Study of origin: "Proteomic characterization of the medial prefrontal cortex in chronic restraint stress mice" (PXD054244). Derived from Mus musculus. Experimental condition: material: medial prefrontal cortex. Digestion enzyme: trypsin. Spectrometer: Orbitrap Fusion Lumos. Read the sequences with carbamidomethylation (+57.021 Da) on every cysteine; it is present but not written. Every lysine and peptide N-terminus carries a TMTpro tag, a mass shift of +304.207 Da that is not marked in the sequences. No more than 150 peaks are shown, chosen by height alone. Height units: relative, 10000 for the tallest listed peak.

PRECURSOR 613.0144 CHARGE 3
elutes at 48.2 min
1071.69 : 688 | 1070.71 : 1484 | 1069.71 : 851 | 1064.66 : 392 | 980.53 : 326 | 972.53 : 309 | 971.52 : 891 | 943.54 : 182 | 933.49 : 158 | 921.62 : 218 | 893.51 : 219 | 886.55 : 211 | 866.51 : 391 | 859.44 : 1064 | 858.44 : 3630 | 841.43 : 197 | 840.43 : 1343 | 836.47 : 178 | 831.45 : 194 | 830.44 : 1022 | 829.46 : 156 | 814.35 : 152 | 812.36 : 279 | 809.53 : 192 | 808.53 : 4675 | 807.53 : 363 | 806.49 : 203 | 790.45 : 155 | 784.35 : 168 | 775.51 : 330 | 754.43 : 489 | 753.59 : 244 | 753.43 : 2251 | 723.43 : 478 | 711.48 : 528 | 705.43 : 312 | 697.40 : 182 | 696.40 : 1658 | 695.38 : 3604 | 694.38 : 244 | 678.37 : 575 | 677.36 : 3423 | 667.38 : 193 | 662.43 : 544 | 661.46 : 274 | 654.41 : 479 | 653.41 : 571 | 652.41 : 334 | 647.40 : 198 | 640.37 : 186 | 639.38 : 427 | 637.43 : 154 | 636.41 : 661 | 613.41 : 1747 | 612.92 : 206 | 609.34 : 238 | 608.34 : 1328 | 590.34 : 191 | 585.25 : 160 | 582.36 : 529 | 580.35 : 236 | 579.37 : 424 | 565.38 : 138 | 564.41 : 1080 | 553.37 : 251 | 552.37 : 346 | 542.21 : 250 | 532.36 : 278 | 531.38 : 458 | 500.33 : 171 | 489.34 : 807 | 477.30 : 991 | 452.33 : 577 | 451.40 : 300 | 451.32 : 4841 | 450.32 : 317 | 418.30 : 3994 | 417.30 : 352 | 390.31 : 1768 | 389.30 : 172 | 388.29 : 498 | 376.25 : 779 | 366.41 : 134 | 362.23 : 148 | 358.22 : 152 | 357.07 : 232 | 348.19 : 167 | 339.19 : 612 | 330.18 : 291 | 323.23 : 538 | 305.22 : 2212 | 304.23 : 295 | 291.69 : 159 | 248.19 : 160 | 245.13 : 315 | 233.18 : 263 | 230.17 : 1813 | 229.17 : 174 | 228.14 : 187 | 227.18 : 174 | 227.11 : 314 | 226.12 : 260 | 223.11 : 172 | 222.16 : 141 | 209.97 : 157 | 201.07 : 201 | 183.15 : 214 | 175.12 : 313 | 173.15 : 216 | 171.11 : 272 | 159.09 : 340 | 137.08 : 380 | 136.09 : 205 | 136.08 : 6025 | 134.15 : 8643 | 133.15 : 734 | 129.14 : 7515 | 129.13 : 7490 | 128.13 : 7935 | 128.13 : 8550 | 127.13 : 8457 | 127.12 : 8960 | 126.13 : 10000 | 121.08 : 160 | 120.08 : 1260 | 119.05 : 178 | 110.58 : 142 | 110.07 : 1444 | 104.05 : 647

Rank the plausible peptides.
ATMSYLLGGGMK, probability 0.99

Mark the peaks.
y1 451.32, y2 582.36, y2^2+ 291.69, y3 639.38, y5 753.43, y6 866.51, b1 376.25, b2 477.30, b3 608.34, b4 695.38, b5 858.44, b6 971.52, b4-H2O 677.36, b5-H2O 840.43, a3 580.35, a4 667.38, a5 830.44, internal LG 171.11, internal LL 227.18, internal LGG 228.14, imm(M) 104.05, imm(Y) 136.08, cleaved tag 305.22, tag reporter 126.13, tag reporter 127.12, tag reporter 127.13, tag reporter 128.13, tag reporter 128.13, tag reporter 129.13, tag reporter 129.14, tag reporter 133.15, tag reporter 134.15, imm(Y) isotope 137.08, y1 isotope 452.33, b3 isotope 609.34, b4-H2O isotope 678.37, y5 isotope 754.43, a5 isotope 831.45, b5-H2O isotope 841.43, b5 isotope 859.44, b6 isotope 972.53

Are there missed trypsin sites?
Missed sites: 0.

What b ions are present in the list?
b1, b2, b3, b4, b5 and b6.

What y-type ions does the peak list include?
y1, y2, y3, y5 and y6.